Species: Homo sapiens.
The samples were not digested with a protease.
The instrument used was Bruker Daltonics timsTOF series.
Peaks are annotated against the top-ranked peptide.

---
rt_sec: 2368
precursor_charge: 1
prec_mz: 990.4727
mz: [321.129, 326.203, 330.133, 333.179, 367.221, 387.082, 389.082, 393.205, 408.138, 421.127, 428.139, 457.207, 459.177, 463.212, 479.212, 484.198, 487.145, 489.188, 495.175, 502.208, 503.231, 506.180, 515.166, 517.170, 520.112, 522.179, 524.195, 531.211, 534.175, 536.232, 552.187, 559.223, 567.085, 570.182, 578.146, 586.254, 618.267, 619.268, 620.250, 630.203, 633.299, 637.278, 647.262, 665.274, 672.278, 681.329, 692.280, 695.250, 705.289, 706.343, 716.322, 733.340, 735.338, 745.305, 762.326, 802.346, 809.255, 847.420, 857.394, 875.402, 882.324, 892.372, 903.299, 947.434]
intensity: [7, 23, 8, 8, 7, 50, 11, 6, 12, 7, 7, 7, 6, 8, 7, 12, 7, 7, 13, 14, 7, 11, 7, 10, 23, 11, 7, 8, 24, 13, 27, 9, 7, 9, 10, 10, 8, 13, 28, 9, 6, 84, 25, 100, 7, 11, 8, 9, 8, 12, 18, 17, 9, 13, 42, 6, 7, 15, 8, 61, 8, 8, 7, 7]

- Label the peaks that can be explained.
  m/z 326.203: y3 +PLP
m/z 408.138: b3 +YED
m/z 495.175: b4 +S
m/z 552.187: b5 +G
m/z 665.274: b6 +I
m/z 762.326: b7 +P
m/z 875.402: b8 +L
m/z 534.175: b5-18
m/z 647.262: b6-18
m/z 857.394: b8-18
m/z 524.195: a5
m/z 637.278: a6
m/z 847.420: a8

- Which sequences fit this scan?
    YEDSGIPLP 0.99

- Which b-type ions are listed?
  b3, b4, b5, b6, b7 and b8.